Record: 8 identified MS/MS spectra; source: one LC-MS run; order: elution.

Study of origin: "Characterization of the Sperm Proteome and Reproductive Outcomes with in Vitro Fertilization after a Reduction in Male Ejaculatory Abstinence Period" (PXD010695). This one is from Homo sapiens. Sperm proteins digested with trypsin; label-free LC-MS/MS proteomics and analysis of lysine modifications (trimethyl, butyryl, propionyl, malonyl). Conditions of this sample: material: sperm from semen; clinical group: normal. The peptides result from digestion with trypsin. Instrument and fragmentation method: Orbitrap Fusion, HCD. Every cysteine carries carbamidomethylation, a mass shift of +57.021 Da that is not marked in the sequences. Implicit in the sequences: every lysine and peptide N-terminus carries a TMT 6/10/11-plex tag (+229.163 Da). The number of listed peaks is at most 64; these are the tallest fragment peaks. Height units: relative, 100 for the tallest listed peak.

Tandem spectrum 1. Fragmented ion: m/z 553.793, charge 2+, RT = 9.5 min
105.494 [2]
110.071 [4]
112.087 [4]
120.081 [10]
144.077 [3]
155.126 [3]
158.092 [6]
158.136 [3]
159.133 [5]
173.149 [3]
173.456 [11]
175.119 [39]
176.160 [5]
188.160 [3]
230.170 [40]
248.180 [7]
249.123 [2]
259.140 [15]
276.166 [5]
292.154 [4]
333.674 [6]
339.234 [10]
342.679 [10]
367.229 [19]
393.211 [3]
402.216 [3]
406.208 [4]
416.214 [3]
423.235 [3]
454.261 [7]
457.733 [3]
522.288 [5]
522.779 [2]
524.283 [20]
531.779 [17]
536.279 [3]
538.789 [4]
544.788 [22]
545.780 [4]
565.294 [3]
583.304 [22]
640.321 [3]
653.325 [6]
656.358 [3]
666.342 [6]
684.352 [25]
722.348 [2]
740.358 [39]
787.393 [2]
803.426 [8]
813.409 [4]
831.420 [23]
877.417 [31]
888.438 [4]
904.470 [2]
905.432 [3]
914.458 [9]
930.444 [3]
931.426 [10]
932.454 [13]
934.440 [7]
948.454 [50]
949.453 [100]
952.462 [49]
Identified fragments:
110.071	H immonium
112.087	R-NH3 immonium
120.081	F immonium
158.092	y1-NH3
175.119	y1
230.170	cleaved tag
249.123	internal TF
259.140	y2-NH3
276.166	y2
333.674	b4-H2O²⁺
339.234	a1
342.679	b4²⁺
367.229	b1
406.208	y3-NH3
416.214	b5²⁺
423.235	y3
454.261	b2
457.733	b6-H2O²⁺
524.283	y4
544.788	p-H2O²⁺
565.294	b3-H2O
583.304	b3
653.325	y5
656.358	a4
666.342	b4-H2O
684.352	b4
722.348	y6-H2O
740.358	y6
803.426	a5
813.409	b5-H2O
831.420	b5
914.458	b6-H2O
Proposed peptides:
  HSETFTR (prob. 0.99)

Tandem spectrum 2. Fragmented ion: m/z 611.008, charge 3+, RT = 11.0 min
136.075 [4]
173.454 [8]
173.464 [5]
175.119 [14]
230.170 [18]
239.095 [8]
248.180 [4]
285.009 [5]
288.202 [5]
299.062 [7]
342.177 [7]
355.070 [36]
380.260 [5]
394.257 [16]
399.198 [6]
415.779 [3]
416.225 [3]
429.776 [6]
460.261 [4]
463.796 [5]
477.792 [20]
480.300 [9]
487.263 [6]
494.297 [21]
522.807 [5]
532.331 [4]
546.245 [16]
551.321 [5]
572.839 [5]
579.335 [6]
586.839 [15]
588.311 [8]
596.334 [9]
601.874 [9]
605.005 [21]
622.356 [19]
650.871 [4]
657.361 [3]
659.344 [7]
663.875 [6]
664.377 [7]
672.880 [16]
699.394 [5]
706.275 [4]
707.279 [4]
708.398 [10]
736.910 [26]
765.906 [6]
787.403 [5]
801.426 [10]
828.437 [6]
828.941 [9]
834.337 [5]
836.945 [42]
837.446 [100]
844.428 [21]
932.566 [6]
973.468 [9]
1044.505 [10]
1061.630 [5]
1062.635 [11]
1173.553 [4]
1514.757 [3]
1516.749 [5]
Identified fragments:
175.119	y1
230.170	cleaved tag
342.177	y3-NH3
394.257	b3²⁺
399.198	y4-NH3
416.225	y4
429.776	b4²⁺
487.263	y5
494.297	b5²⁺
522.807	b6²⁺
551.321	b7²⁺
586.839	b8²⁺
588.311	y6
605.005	p-H2O³⁺
622.356	b9²⁺
659.344	y7
663.875	b10-H2O²⁺
664.377	b10-H2O²⁺ isotope
672.880	b10²⁺
699.394	b11-H2O²⁺
708.398	b11²⁺
736.910	b12²⁺
765.906	y14²⁺
787.403	y9
844.428	y10
973.468	y11
1044.505	y12
1173.553	y13
Proposed peptides:
  AKEAEGGAATAGPSR (prob. 0.99)

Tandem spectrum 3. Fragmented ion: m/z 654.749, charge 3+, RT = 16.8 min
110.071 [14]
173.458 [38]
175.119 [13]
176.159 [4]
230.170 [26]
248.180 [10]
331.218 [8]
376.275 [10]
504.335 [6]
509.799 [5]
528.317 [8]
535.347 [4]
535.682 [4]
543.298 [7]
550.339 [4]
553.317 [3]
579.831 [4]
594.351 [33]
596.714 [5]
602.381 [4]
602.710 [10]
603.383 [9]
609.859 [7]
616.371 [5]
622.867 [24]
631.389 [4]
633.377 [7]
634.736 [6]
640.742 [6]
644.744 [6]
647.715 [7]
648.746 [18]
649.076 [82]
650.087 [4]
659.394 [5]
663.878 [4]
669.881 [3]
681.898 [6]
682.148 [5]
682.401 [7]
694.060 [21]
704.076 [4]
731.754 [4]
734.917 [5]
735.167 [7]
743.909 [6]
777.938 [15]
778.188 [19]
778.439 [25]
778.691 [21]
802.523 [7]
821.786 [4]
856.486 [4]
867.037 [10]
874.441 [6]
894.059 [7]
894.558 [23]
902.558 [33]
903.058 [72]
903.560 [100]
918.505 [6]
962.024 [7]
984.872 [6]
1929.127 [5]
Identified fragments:
175.119	y1
230.170	cleaved tag
331.218	a1
509.799	b6²⁺
535.347	y11³⁺
535.682	y11³⁺ isotope
553.317	b7²⁺
609.859	b8²⁺
648.746	p-H2O³⁺
649.076	p-NH3³⁺
659.394	b9²⁺
802.523	y11²⁺
894.558	b11²⁺
Proposed peptides:
  EKGSSASLVLKR (prob. 0.99)

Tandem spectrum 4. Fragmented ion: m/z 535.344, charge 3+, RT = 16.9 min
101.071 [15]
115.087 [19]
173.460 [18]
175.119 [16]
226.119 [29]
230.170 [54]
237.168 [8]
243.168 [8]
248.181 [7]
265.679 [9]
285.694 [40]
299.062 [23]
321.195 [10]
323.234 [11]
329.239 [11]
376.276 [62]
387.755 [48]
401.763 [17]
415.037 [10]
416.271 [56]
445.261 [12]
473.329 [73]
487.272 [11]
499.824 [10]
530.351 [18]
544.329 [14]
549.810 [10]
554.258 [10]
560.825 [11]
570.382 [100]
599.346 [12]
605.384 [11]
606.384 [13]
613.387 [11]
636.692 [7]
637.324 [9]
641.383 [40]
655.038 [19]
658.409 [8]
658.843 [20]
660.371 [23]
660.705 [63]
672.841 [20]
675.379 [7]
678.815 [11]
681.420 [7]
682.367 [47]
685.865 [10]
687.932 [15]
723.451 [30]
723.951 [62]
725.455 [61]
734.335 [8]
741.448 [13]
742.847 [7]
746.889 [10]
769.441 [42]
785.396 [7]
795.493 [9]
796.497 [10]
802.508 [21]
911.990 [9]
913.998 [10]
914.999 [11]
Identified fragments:
101.071	Q immonium
230.170	cleaved tag
376.276	y1
401.763	b3²⁺
445.261	b2
499.824	b5²⁺
606.384	y3
802.508	p²⁺
Proposed peptides:
  SQKPVMVK (prob. 0.90)

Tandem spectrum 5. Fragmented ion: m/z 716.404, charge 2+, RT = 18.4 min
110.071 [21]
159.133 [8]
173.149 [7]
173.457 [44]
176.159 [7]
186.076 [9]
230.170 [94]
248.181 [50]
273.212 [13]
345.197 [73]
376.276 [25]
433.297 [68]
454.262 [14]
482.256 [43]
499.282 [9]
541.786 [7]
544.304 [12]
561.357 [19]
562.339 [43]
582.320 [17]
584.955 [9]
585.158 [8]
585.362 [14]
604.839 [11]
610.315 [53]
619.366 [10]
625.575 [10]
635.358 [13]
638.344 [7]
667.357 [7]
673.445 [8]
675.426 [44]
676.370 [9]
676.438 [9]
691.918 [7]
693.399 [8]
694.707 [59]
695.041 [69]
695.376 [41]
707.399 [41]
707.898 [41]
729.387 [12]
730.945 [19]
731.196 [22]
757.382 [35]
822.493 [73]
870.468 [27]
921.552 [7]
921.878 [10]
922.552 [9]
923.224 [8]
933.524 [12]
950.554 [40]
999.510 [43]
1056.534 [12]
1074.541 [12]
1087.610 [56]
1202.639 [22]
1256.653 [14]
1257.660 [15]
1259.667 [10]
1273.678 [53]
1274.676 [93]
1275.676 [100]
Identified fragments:
110.071	H immonium
230.170	cleaved tag
345.197	b1
376.276	y1
433.297	y2
454.262	a2
482.256	b2
544.304	y7²⁺
562.339	y3
582.320	a3
610.315	b3
675.426	y4
707.399	p-H2O²⁺
707.898	p-H2O²⁺ isotope
729.387	a4
757.382	b4
822.493	y5
870.468	b5
933.524	y6-NH3
950.554	y6
999.510	b6
1056.534	b7
1087.610	y7
Proposed peptides:
  DHQFLEGK (prob. 0.99)

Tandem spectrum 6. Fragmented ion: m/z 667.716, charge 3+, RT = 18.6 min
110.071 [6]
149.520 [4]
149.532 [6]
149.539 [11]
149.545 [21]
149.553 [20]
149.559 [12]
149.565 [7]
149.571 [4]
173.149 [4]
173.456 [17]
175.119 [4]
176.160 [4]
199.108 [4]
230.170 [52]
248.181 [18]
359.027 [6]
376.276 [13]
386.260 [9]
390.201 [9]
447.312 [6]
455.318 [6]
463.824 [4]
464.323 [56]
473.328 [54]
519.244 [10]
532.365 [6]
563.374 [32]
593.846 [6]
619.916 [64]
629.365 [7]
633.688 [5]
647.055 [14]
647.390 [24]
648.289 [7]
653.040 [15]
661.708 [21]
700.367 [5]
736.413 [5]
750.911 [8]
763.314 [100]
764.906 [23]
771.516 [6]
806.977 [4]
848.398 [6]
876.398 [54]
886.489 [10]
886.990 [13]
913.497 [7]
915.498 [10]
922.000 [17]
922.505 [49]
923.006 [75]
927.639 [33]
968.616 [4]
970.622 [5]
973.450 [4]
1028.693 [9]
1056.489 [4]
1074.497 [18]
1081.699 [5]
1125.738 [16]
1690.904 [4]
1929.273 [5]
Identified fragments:
199.108	internal PT
230.170	cleaved tag
376.276	y1
390.201	b1
455.318	y2-H2O
464.323	y4²⁺
473.328	y2
519.244	b2
563.374	y6²⁺
619.916	y7²⁺
648.289	b3
661.708	p-H2O³⁺
763.314	b4
764.906	b9²⁺
848.398	a5
876.398	b5
927.639	y4
973.450	b6
1028.693	y5
1056.489	b7-H2O
1074.497	b7
1125.738	y6
Proposed peptides:
  CEEDLPTPKPK (prob. 0.99)

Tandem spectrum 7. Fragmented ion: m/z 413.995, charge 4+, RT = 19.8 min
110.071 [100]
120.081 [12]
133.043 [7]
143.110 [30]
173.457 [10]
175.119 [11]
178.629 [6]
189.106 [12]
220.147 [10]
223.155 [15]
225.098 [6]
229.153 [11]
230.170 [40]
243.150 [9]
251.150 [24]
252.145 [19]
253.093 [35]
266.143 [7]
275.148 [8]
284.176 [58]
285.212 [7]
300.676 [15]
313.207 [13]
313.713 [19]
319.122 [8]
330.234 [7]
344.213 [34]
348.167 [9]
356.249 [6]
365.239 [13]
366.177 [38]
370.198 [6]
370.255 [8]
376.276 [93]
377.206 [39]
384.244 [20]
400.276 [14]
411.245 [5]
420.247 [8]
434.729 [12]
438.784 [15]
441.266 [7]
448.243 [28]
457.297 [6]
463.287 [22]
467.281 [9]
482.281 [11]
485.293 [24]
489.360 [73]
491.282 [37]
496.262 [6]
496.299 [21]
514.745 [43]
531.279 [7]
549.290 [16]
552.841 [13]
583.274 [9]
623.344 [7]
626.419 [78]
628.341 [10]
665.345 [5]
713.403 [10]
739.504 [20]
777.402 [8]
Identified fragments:
110.071	H immonium
223.155	internal HL-CO
225.098	internal DH-CO
230.170	cleaved tag
251.150	internal HL
253.093	internal DH
313.713	y3²⁺
366.177	internal LDH
370.255	y4²⁺
376.276	y1
377.206	b1
384.244	b2-CH4SO
420.247	a2
438.784	y5²⁺
448.243	b2
485.293	b3-CH4SO
489.360	y2
496.299	y6²⁺
531.279	b3-H2O
549.290	b3
552.841	y7²⁺
626.419	y3
713.403	b5-CH4SO
739.504	y4
777.402	b5
Proposed peptides:
  M[+15.9949]ATLDHLHLK (prob. 0.99)

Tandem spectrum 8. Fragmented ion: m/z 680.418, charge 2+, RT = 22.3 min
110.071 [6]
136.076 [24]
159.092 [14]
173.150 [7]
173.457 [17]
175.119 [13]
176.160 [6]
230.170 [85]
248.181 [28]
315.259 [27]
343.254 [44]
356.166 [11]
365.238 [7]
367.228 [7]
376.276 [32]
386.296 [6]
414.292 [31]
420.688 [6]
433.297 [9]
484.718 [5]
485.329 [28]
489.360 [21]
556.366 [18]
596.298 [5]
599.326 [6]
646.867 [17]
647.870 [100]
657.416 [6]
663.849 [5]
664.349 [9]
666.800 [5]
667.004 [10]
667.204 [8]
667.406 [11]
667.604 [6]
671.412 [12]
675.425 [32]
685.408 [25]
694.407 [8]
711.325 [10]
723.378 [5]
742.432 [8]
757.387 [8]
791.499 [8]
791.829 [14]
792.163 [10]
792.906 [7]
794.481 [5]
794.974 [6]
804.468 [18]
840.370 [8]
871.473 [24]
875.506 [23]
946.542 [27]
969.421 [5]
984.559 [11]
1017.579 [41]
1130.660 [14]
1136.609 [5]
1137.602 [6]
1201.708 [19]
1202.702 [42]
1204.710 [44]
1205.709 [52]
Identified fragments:
230.170	cleaved tag
315.259	a1
343.254	b1
376.276	y1
386.296	a2
414.292	b2
485.329	b3
489.360	y2
556.366	b4
657.416	y4-H2O
671.412	p-H2O²⁺
675.425	y4
685.408	b5
742.432	b6
804.468	y5
871.473	b7
875.506	y6
946.542	y7
984.559	b8
1017.579	y8
Proposed peptides:
  LAAAEGELK (prob. 0.99)